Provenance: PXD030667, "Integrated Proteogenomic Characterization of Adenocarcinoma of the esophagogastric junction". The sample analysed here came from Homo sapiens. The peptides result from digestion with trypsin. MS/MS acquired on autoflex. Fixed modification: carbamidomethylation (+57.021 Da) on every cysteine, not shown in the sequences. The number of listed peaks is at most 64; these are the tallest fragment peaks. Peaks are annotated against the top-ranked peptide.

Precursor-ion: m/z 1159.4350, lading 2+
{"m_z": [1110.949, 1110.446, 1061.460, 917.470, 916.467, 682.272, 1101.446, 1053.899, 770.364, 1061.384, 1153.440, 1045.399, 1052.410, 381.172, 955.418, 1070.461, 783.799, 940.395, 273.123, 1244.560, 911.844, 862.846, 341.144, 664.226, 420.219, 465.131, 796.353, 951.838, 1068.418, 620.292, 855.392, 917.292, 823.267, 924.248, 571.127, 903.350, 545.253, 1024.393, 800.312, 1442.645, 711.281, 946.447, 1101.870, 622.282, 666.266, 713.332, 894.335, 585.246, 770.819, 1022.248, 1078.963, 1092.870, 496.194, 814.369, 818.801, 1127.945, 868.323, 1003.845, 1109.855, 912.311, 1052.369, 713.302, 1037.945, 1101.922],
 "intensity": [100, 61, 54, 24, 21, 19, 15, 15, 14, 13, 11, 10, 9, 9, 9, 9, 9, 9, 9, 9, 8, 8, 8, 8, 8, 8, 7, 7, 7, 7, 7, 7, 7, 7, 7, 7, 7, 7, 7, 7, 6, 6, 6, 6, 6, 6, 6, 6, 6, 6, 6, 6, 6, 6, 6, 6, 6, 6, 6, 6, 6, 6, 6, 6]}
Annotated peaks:
p-H3PO4^2+ isotope: 1110.949
p-H3PO4^2+: 1110.446
y9 isotope: 917.470
y9: 916.467
b7: 682.272
b4: 381.172
y17^2+: 911.844
y17-H3PO4^2+: 862.846
int. PADG: 341.144
int. S(ph)EPA: 465.131
y6: 620.292
y5-H2O: 545.253
y12-H3PO4^2+: 622.282
b5: 496.194
y15^2+: 818.801
Suggested sequence: (pyro)-QTPADGEAS(ph)GES(ph)EPAKGSEEAK
Reliability: good, 90%
Modified residues: cyclisation to pyroglutamate on the N-terminus, phosphorylation on S9 and phosphorylation on S12
Elemental formula: C87H138N24O46P2
Error: -5.1 ppm
Backbone bonds with an ion: 5 of 21
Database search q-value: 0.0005
Protein's organism: Homo sapiens
Measured neutral mass: 2316.855 Da